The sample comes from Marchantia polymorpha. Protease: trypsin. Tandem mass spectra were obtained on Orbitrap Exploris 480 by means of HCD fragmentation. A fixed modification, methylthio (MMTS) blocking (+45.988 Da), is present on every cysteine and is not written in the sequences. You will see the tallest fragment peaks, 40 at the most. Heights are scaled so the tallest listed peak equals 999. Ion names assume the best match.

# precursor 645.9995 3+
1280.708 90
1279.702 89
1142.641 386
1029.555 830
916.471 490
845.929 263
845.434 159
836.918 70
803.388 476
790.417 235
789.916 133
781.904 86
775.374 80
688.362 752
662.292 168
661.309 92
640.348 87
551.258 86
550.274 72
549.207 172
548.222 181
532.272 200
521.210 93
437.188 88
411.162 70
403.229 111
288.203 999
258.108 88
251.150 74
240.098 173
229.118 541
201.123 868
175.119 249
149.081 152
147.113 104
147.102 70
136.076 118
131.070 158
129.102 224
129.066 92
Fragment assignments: 175.119 y(1) +R | 288.203 y(2) +L | 403.229 y(3) +D | 532.272 y(4) +E | 688.362 y(6) +GV | 803.388 y(7) +D | 916.471 y(8) +L | 1029.555 y(9) +L | 1142.641 y(10) +I | 1279.702 y(11) +H | 640.348 y(11)²⁺ | 789.916 y(15)²⁺ | 229.118 b(2) +VE | 845.434 y(16)-NH3²⁺ | 201.123 a(2) | 129.066 internal GA | 240.098 internal EQ-H2O | 251.150 internal HI | 258.108 internal EQ | 790.417 y(15)²⁺ isotope | 845.929 y(16)-NH3²⁺ isotope | 1280.708 y(11) isotope
Top candidate: VEQGGANHILLDGVEDLR at M+1 [85%]
Share of listed intensity explained: 78%; Neutral mass: 1934.977 Da (M+1 peak)